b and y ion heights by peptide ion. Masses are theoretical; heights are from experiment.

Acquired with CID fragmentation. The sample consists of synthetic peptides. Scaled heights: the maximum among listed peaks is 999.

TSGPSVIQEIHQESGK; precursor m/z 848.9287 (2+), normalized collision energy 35
{"mz": 291.17, "int": 90} = y3
{"mz": 420.21, "int": 80} = y4
{"mz": 529.26, "int": 60} = b6
{"mz": 548.27, "int": 160} = y5
{"mz": 584.80, "int": 20} = y10 2+
{"mz": 634.34, "int": 20} = y11 2+
{"mz": 639.33, "int": 10} = b12 2+
{"mz": 642.35, "int": 60} = b7
{"mz": 677.85, "int": 20} = y12 2+
{"mz": 685.33, "int": 430} = y6
{"mz": 703.85, "int": 10} = b13 2+
{"mz": 726.38, "int": 210} = y13 2+
{"mz": 747.37, "int": 40} = b14 2+
{"mz": 754.89, "int": 999} = y14 2+
{"mz": 770.40, "int": 30} = b8
{"mz": 775.88, "int": 30} = b15 2+
{"mz": 798.41, "int": 350} = y7
{"mz": 899.45, "int": 50} = b9
{"mz": 927.45, "int": 250} = y8
{"mz": 1012.53, "int": 100} = b10
{"mz": 1055.51, "int": 400} = y9
{"mz": 1149.59, "int": 180} = b11
{"mz": 1168.60, "int": 679} = y10
{"mz": 1267.66, "int": 80} = y11
{"mz": 1277.65, "int": 110} = b12
{"mz": 1354.70, "int": 30} = y12
{"mz": 1406.69, "int": 140} = b13
{"mz": 1493.72, "int": 30} = b14

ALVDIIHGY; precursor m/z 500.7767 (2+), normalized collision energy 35
{"mz": 182.08, "int": 20} = y1
{"mz": 185.13, "int": 320} = b2
{"mz": 239.10, "int": 150} = y2
{"mz": 284.20, "int": 160} = b3
{"mz": 376.16, "int": 180} = y3
{"mz": 381.73, "int": 10} = b7 2+
{"mz": 399.22, "int": 100} = b4
{"mz": 408.72, "int": 320} = y7 2+
{"mz": 465.26, "int": 40} = y8 2+
{"mz": 489.25, "int": 320} = y4
{"mz": 512.31, "int": 160} = b5
{"mz": 602.33, "int": 140} = y5
{"mz": 625.39, "int": 100} = b6
{"mz": 717.36, "int": 679} = y6
{"mz": 762.45, "int": 80} = b7
{"mz": 816.43, "int": 999} = y7
{"mz": 819.47, "int": 30} = b8

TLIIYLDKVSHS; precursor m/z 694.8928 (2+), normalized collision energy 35
{"mz": 215.14, "int": 139} = b2
{"mz": 243.11, "int": 63} = y2
{"mz": 328.22, "int": 316} = b3
{"mz": 330.14, "int": 76} = y3
{"mz": 393.21, "int": 25} = y7 2+
{"mz": 429.21, "int": 76} = y4
{"mz": 441.31, "int": 126} = b4
{"mz": 474.74, "int": 126} = y8 2+
{"mz": 530.33, "int": 76} = b9 2+
{"mz": 531.28, "int": 354} = y9 2+
{"mz": 557.30, "int": 278} = y5
{"mz": 573.84, "int": 76} = b10 2+
{"mz": 587.83, "int": 759} = y10 2+
{"mz": 604.37, "int": 164} = b5
{"mz": 642.37, "int": 948} = b11 2+
{"mz": 644.37, "int": 101} = y11 2+
{"mz": 672.33, "int": 405} = y6
{"mz": 717.45, "int": 76} = b6
{"mz": 785.42, "int": 430} = y7
{"mz": 832.48, "int": 126} = b7
{"mz": 948.48, "int": 999} = y8
{"mz": 960.58, "int": 63} = b8
{"mz": 1059.64, "int": 316} = b9
{"mz": 1061.56, "int": 557} = y9
{"mz": 1146.68, "int": 316} = b10
{"mz": 1174.65, "int": 139} = y10

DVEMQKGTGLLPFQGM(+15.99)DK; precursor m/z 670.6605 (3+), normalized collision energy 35
{"mz": 215.10, "int": 20} = b2
{"mz": 344.15, "int": 30} = b3
{"mz": 409.18, "int": 20} = y3
{"mz": 419.69, "int": 450} = y7 2+
{"mz": 466.20, "int": 50} = y4
{"mz": 473.72, "int": 10} = b9 2+
{"mz": 475.19, "int": 10} = b4
{"mz": 476.23, "int": 70} = y8 2+
{"mz": 530.26, "int": 220} = b10 2+
{"mz": 532.78, "int": 10} = y9 2+
{"mz": 561.29, "int": 20} = y10 2+
{"mz": 586.80, "int": 719} = b11 2+
{"mz": 594.26, "int": 30} = y5
{"mz": 603.24, "int": 30} = b5
{"mz": 611.81, "int": 20} = y11 2+
{"mz": 635.33, "int": 60} = b12 2+
{"mz": 640.32, "int": 50} = y12 2+
{"mz": 704.37, "int": 20} = y13 2+
{"mz": 708.86, "int": 20} = b13 2+
{"mz": 731.34, "int": 20} = b6
{"mz": 741.32, "int": 30} = y6
{"mz": 768.40, "int": 40} = y14 2+
{"mz": 772.89, "int": 50} = b14 2+
{"mz": 801.40, "int": 20} = b15 2+
{"mz": 833.92, "int": 100} = y15 2+
{"mz": 838.38, "int": 999} = y7
{"mz": 874.92, "int": 80} = b16 2+
{"mz": 889.41, "int": 40} = b8
{"mz": 898.44, "int": 240} = y16 2+
{"mz": 932.43, "int": 20} = b17 2+
{"mz": 946.43, "int": 20} = b9
{"mz": 947.97, "int": 10} = y17 2+
{"mz": 951.46, "int": 60} = y8
{"mz": 1059.51, "int": 110} = b10
{"mz": 1172.60, "int": 150} = b11

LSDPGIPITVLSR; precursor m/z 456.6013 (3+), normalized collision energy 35
{"mz": 175.12, "int": 20} = y1
{"mz": 201.12, "int": 70} = b2
{"mz": 237.66, "int": 40} = y4 2+
{"mz": 262.15, "int": 20} = y2
{"mz": 288.18, "int": 160} = y5 2+
{"mz": 316.15, "int": 50} = b3
{"mz": 344.72, "int": 30} = y6 2+
{"mz": 375.24, "int": 450} = y3
{"mz": 393.25, "int": 999} = y7 2+
{"mz": 413.20, "int": 20} = b4
{"mz": 449.79, "int": 70} = y8 2+
{"mz": 470.22, "int": 70} = b5
{"mz": 474.30, "int": 200} = y4
{"mz": 478.30, "int": 20} = y9 2+
{"mz": 526.83, "int": 60} = y10 2+
{"mz": 575.35, "int": 440} = y5
{"mz": 583.31, "int": 749} = b6
{"mz": 584.34, "int": 300} = y11 2+
{"mz": 627.86, "int": 30} = y12 2+
{"mz": 680.36, "int": 110} = b7
{"mz": 688.44, "int": 40} = y6
{"mz": 785.49, "int": 60} = y7
{"mz": 793.45, "int": 130} = b8
{"mz": 894.49, "int": 50} = b9

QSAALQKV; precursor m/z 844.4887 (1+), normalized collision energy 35
{"mz": 246.18, "int": 40} = y2
{"mz": 287.14, "int": 20} = b3
{"mz": 358.17, "int": 330} = b4
{"mz": 374.24, "int": 270} = y3
{"mz": 471.26, "int": 929} = b5
{"mz": 487.32, "int": 360} = y4
{"mz": 558.36, "int": 310} = y5
{"mz": 599.31, "int": 999} = b6
{"mz": 629.40, "int": 220} = y6
{"mz": 716.43, "int": 390} = y7
{"mz": 727.41, "int": 559} = b7

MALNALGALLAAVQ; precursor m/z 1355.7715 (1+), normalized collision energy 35
{"mz": 742.39, "int": 20} = b8
{"mz": 855.48, "int": 60} = b9
{"mz": 926.57, "int": 50} = y10
{"mz": 968.56, "int": 100} = b10
{"mz": 1039.60, "int": 210} = b11
{"mz": 1040.61, "int": 20} = y11
{"mz": 1110.63, "int": 490} = b12
{"mz": 1209.70, "int": 999} = b13
{"mz": 1224.73, "int": 20} = y13

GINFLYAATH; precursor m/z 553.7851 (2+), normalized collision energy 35
{"mz": 171.11, "int": 60} = b2
{"mz": 257.12, "int": 310} = y2
{"mz": 281.63, "int": 20} = y5 2+
{"mz": 285.16, "int": 90} = b3
{"mz": 328.16, "int": 250} = y3
{"mz": 399.20, "int": 310} = y4
{"mz": 411.71, "int": 30} = y7 2+
{"mz": 432.22, "int": 260} = b4
{"mz": 468.73, "int": 300} = y8 2+
{"mz": 525.27, "int": 120} = y9 2+
{"mz": 545.31, "int": 999} = b5
{"mz": 562.26, "int": 669} = y5
{"mz": 675.35, "int": 430} = y6
{"mz": 708.37, "int": 180} = b6
{"mz": 779.41, "int": 170} = b7
{"mz": 822.41, "int": 180} = y7
{"mz": 850.45, "int": 80} = b8
{"mz": 936.46, "int": 280} = y8
{"mz": 951.49, "int": 70} = b9

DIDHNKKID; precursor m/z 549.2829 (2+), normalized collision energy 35
{"mz": 229.12, "int": 20} = b2
{"mz": 247.13, "int": 50} = y2
{"mz": 252.16, "int": 10} = y4 2+
{"mz": 344.15, "int": 20} = b3
{"mz": 375.22, "int": 60} = y3
{"mz": 377.71, "int": 210} = y6 2+
{"mz": 426.22, "int": 280} = b7 2+
{"mz": 435.23, "int": 140} = y7 2+
{"mz": 481.20, "int": 50} = b4
{"mz": 482.76, "int": 999} = b8 2+
{"mz": 491.77, "int": 460} = y8 2+
{"mz": 503.32, "int": 30} = y4
{"mz": 595.25, "int": 50} = b5
{"mz": 617.36, "int": 50} = y5
{"mz": 723.34, "int": 70} = b6
{"mz": 754.42, "int": 70} = y6
{"mz": 851.44, "int": 110} = b7
{"mz": 869.45, "int": 30} = y7

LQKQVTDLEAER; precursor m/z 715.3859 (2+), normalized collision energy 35
{"mz": 242.15, "int": 90} = b2
{"mz": 304.16, "int": 20} = y2
{"mz": 370.24, "int": 50} = b3
{"mz": 375.20, "int": 80} = y3
{"mz": 498.30, "int": 190} = b4
{"mz": 504.24, "int": 70} = y4
{"mz": 530.77, "int": 10} = y9 2+
{"mz": 594.81, "int": 999} = y10 2+
{"mz": 597.37, "int": 120} = b5
{"mz": 617.33, "int": 300} = y5
{"mz": 628.33, "int": 20} = b11 2+
{"mz": 658.84, "int": 60} = y11 2+
{"mz": 698.42, "int": 220} = b6
{"mz": 732.35, "int": 100} = y6
{"mz": 813.45, "int": 130} = b7
{"mz": 833.40, "int": 490} = y7
{"mz": 926.53, "int": 30} = b8
{"mz": 932.47, "int": 470} = y8
{"mz": 1055.57, "int": 50} = b9
{"mz": 1060.53, "int": 569} = y9
{"mz": 1126.61, "int": 10} = b10
{"mz": 1188.62, "int": 240} = y10
{"mz": 1255.65, "int": 30} = b11

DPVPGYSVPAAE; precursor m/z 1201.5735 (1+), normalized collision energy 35
{"mz": 387.19, "int": 90} = y4
{"mz": 486.26, "int": 130} = y5
{"mz": 573.29, "int": 20} = y6
{"mz": 629.29, "int": 80} = b6
{"mz": 716.33, "int": 50} = b7
{"mz": 815.39, "int": 999} = b8
{"mz": 890.43, "int": 979} = y9
{"mz": 912.45, "int": 20} = b9
{"mz": 983.48, "int": 80} = b10
{"mz": 989.49, "int": 90} = y10
{"mz": 1054.52, "int": 420} = b11
{"mz": 1086.55, "int": 20} = y11

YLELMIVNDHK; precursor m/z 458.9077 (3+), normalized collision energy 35
{"mz": 277.15, "int": 150} = b2
{"mz": 284.17, "int": 20} = y2
{"mz": 306.66, "int": 20} = y5 2+
{"mz": 363.20, "int": 20} = y6 2+
{"mz": 406.20, "int": 20} = b3
{"mz": 428.72, "int": 70} = y7 2+
{"mz": 485.26, "int": 130} = y8 2+
{"mz": 513.24, "int": 80} = y4
{"mz": 519.28, "int": 30} = b4
{"mz": 549.78, "int": 999} = y9 2+
{"mz": 606.33, "int": 420} = y10 2+
{"mz": 612.31, "int": 110} = y5
{"mz": 650.32, "int": 50} = b5
{"mz": 725.39, "int": 50} = y6
{"mz": 763.41, "int": 40} = b6
{"mz": 856.43, "int": 30} = y7